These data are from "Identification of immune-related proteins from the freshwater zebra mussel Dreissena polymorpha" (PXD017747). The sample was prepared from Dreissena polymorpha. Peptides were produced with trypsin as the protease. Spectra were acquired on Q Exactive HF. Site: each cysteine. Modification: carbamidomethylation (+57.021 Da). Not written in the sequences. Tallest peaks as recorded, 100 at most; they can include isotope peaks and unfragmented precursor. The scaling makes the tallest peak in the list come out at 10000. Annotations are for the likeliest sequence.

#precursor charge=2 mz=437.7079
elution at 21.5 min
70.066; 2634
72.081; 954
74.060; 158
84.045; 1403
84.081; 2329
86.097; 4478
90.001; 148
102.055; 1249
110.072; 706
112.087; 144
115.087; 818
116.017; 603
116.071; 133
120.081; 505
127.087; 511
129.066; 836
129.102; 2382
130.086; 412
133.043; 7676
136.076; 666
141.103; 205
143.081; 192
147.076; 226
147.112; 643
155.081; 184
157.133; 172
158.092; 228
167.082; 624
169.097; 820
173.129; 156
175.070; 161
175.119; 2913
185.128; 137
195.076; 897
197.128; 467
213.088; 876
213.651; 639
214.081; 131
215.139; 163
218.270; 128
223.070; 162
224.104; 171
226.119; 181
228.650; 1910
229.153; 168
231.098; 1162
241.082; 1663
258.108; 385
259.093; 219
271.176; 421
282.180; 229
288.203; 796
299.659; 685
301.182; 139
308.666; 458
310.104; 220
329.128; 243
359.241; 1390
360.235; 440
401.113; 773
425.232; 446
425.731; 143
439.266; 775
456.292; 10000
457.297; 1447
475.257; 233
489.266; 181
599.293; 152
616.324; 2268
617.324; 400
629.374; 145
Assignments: y4 = 456.292; Imm-C(cam) = 133.043; Imm-L/I = 86.097; y1 = 175.119; Imm-P = 70.066; y5 = 616.324; y4++ = 228.650; b2-H2O = 241.082; y4 iso1 = 457.297; Imm-E-H2O = 84.045; y3 = 359.241; a1 = 102.055; a2 = 231.098; internal PA = 169.097; y2 = 288.203; b3-H2O = 401.113; y5++ = 308.666; y2-NH3 = 271.176; y5 iso1 = 617.324; internal CPA = 329.128; internal PAI = 282.180; y1-NH3 = 158.092; b2 = 259.093; internal PA-CO = 141.103; internal AI-CO = 157.133; y4++ iso1 = 229.153; y5-NH3 = 599.293; Imm-R-NH3 = 112.087; internal AI = 185.128
ID: EECPAIR, 0.99
Chemical formula: C35H59N11O13S
Precursor mass error: -0.2 ppm
Explained intensity: 69%
Species: Dreissena polymorpha